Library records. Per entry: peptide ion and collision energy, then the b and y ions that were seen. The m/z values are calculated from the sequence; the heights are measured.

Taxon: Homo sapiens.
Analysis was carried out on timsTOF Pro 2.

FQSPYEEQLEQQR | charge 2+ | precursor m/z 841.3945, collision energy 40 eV
276.1343 | 100.0 (b2) / 363.1663 | 40.8 (b3) / 431.2361 | 40.5 (y3) / 560.2787 | 91.0 (y4)
673.3628 | 65.9 (y5) / 752.3250 | 23.5 (b6) / 801.4213 | 22.8 (y6) / 930.4639 | 56.6 (y7)
1009.4261 | 20.6 (b8) / 1059.5065 | 15.1 (y8) / 1122.5103 | 17.4 (b9) / 1222.5698 | 25.4 (y9)
1319.6227 | 28.0 (y10) / 1406.6547 | 15.4 (y11)

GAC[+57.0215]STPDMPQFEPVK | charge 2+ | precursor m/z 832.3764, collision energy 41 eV
289.0965 | 77.1 (b3) / 343.2340 | 65.2 (y3) / 472.2766 | 100.0 (y4) / 477.1762 | 85.9 (b5)
619.3450 | 52.6 (y5) / 689.2559 | 84.4 (b7) / 820.2964 | 86.7 (b8) / 844.4564 | 72.6 (y7)
975.4968 | 47.4 (y8) / 1090.5238 | 60.0 (y9) / 1187.5765 | 88.9 (y10) / 1288.6241 | 45.9 (y11)
1375.6562 | 35.5 (y12)

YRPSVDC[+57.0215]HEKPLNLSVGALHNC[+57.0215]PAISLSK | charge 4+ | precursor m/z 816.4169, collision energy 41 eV
302.1661 | 100.0 (b5++) / 347.2289 | 48.9 (y3) / 434.2609 | 25.5 (y4) / 508.2244 | 57.6 (b8++)
563.7873 | 92.4 (y10++) / 572.7457 | 54.3 (b9++) / 620.3293 | 55.4 (y11++) / 636.7932 | 58.2 (b10++)
684.3586 | 40.2 (y13++) / 685.3195 | 88.6 (b11++) / 715.4349 | 42.4 (y7) / 718.3519 | 65.8 (b6)
741.8616 | 80.4 (b12++) / 777.4089 | 45.7 (y15++) / 855.4250 | 41.8 (b14++) / 875.4655 | 10.9 (y8)
878.3825 | 33.2 (b7) / 890.9724 | 44.0 (y17++) / 898.9410 | 38.0 (b15++) / 989.5084 | 28.3 (y9)
996.0408 | 78.8 (y19++) / 1012.5046 | 54.9 (b18++) / 1015.4414 | 58.7 (b8) / 1069.0466 | 65.2 (b19++)
1124.6095 | 35.3 (y21++) / 1126.5674 | 82.1 (y10) / 1144.4840 | 44.0 (b9) / 1367.7100 | 37.0 (y13)
1423.7180 | 46.7 (y26++)

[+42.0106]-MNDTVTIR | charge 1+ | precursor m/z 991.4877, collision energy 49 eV
403.1282 | 52.7 (b3) / 504.1759 | 31.9 (b4) / 589.3668 | 14.3 (y5) / 603.2443 | 100.0 (b5)
704.2920 | 52.2 (b6)

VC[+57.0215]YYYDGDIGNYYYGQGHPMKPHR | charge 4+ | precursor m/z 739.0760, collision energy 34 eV
409.2306 | 49.0 (y3) / 423.1697 | 38.6 (b3) / 480.2532 | 35.7 (y8++) / 537.3256 | 40.5 (y4)
654.3250 | 100.0 (y11++) / 735.8566 | 74.3 (y12++) / 749.2963 | 41.9 (b5) / 765.4188 | 54.8 (y6)
817.3882 | 64.7 (y13++) / 902.9205 | 40.9 (y15++) / 1036.3717 | 26.7 (b8) / 1144.5792 | 45.2 (y10)

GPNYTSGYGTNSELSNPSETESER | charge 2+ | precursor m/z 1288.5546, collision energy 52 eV
520.2361 | 90.5 (y4) / 621.2839 | 77.9 (y5) / 837.3585 | 87.4 (y7) / 840.3522 | 69.5 (b8)
934.4113 | 100.0 (y8) / 1048.4541 | 88.4 (y9) / 1199.4963 | 38.9 (b12)

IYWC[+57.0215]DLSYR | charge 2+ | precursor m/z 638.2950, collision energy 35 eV
277.1547 | 43.3 (b2) / 538.2984 | 82.0 (y4) / 653.3253 | 100.0 (y5) / 813.3560 | 90.0 (y6)
999.4353 | 54.7 (y7) / 1162.4987 | 41.3 (y8)

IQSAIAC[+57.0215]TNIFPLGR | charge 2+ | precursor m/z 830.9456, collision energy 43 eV
329.1819 | 24.1 (b3) / 345.2245 | 40.3 (y3) / 400.2191 | 100.0 (b4) / 442.2773 | 63.2 (y4)
513.3031 | 19.8 (b5) / 584.3402 | 42.7 (b6) / 589.3456 | 57.3 (y5) / 702.4297 | 36.8 (y6)
744.3709 | 46.2 (b7) / 816.4727 | 38.7 (y7) / 917.5203 | 38.3 (y8) / 959.4615 | 30.8 (b9)
1072.5455 | 3.6 (b10) / 1077.5510 | 30.0 (y9) / 1148.5881 | 72.7 (y10) / 1219.6140 | 30.4 (b11)
1261.6721 | 74.3 (y11) / 1332.7092 | 24.5 (y12) / 1419.7413 | 41.9 (y13)